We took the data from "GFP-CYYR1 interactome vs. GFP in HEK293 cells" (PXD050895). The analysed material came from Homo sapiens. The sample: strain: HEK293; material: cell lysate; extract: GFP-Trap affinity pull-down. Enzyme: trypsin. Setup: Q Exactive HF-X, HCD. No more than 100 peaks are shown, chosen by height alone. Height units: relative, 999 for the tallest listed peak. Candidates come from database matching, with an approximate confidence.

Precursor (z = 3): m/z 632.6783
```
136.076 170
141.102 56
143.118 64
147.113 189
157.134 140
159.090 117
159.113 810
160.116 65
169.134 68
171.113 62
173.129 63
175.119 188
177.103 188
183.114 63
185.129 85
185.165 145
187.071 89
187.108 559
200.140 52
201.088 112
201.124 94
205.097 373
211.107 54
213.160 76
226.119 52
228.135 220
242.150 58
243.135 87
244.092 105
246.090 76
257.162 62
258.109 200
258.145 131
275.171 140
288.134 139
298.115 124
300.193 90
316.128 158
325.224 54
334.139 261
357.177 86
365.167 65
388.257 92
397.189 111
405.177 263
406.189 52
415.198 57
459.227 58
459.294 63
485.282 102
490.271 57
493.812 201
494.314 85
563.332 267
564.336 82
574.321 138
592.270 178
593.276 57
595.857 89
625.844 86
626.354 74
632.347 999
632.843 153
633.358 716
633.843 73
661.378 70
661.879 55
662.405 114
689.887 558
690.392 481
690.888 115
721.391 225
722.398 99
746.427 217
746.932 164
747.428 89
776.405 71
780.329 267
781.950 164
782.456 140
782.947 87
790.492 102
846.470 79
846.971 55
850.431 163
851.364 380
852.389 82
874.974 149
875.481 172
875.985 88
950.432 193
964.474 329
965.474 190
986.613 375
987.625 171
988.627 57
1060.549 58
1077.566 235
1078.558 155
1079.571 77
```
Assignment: FGEAIGMGFPVKVPYRK
How sure: near certain
Chemical formula: C90H138N22O21S; Monoisotopic mass: 1895.0128 Da; Precursor error: +0.2 ppm; Cleavages seen: 12 of 16; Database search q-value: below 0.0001; Protein: General transcription factor II-I (GTF2I, P78347); Species: Homo sapiens; Measured neutral mass: 1895.013 Da; Stretches of unproven order: G8-F9, P10-V11, P14-R16
Identified fragments: [(147.113, "y1"), (563.332, "y4"), (662.405, "y5"), (790.492, "y6"), (986.613, "y8"), (493.812, "y8²⁺"), (595.857, "y10²⁺"), (661.378, "y11²⁺"), (689.887, "y12²⁺"), (746.427, "y13²⁺"), (781.950, "y14²⁺"), (846.470, "y15²⁺"), (874.974, "y16²⁺"), (205.097, "b2"), (334.139, "b3"), (405.177, "b4"), (316.128, "b3-H2O"), (177.103, "a2"), (242.150, "int(AIG)"), (246.090, "int(GMG)"), (258.109, "int(GEA)"), (325.224, "int(PVK)"), (136.076, "imm. Y"), (494.314, "y8²⁺ iso1"), (564.336, "y4 iso1"), (661.879, "y11²⁺ iso1"), (690.392, "y12²⁺ iso1"), (690.888, "y12²⁺ iso2"), (746.932, "y13²⁺ iso1"), (747.428, "y13²⁺ iso2"), (782.456, "y14²⁺ iso1"), (846.971, "y15²⁺ iso1"), (875.481, "y16²⁺ iso1"), (875.985, "y16²⁺ iso2")]
Probably co-isolated: SVLNEFDAIQK (2+, m/z 632.33): b2 187.108, y2 275.171, b3 300.193, y3 388.257, y4 459.294, y5 574.321, y6 721.391, y7 850.431, y8 964.474